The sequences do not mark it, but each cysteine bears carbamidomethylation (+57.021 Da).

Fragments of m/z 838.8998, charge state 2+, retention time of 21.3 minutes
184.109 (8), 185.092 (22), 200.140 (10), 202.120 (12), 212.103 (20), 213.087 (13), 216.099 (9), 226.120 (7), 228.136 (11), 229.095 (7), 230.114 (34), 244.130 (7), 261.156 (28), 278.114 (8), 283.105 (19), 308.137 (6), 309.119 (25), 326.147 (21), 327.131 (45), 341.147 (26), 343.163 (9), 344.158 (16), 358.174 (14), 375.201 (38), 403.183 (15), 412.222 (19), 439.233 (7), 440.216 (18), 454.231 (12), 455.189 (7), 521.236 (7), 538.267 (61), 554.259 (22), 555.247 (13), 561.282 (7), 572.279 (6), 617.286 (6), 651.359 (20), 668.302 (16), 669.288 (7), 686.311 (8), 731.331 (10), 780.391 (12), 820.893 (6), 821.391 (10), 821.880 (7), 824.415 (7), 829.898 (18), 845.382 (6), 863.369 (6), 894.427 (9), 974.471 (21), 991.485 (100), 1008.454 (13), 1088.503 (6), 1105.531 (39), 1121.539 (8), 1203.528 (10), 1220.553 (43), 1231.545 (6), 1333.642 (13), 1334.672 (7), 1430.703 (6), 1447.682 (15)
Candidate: QTNLDNPNEIYNNK
Estimated confidence: 99%
PTMs: none | Theoretical neutral mass: 1675.7802 Da | Mass error: +2.9 ppm | Intensity explained: 76% | Precursor neutral mass: 1675.785 Da | Order not shown by the fragments: Q1-T2, E9-I10, N13-K14
Ion assignments: 200.140 -> int. NL-CO, 202.120 -> a2, 212.103 -> b2-H2O, 213.087 -> b2-NH3, 216.099 -> int. TN, 228.136 -> int. NL, 229.095 -> int. NN, 230.114 -> b2, 244.130 -> y2-NH3, 261.156 -> y2, 278.114 -> int. YN, 326.147 -> b3-H2O, 327.131 -> b3-NH3, 341.147 -> int. PNE, 343.163 -> int. NLD, 344.158 -> b3, 358.174 -> y3-NH3, 375.201 -> y3, 439.233 -> b4-H2O, 440.216 -> b4-NH3, 454.231 -> int. PNEI, 455.189 -> int. NPNE, 521.236 -> y4-NH3, 538.267 -> y4, 554.259 -> b5-H2O, 555.247 -> b5-NH3, 668.302 -> b6-H2O, 669.288 -> b6-NH3, 686.311 -> b6, 780.391 -> y6, 829.898 -> precursor-H2O 2+, 894.427 -> y7, 974.471 -> y8-NH3, 991.485 -> y8, 1088.503 -> y9-NH3, 1105.531 -> y9, 1203.528 -> y10-NH3, 1220.553 -> y10, 1333.642 -> y11, 1447.682 -> y12

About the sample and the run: Experimental condition: organism: Plasmodium falciparum; strain: NF54; extract: streptavidin pull-down of biotinylated proteins; method: nanoLC-MS/MS Orbitrap Exploris 480 DDA positive mode. Enzymatic digestion was performed using trypsin. The peptide ions were fragmented by HCD.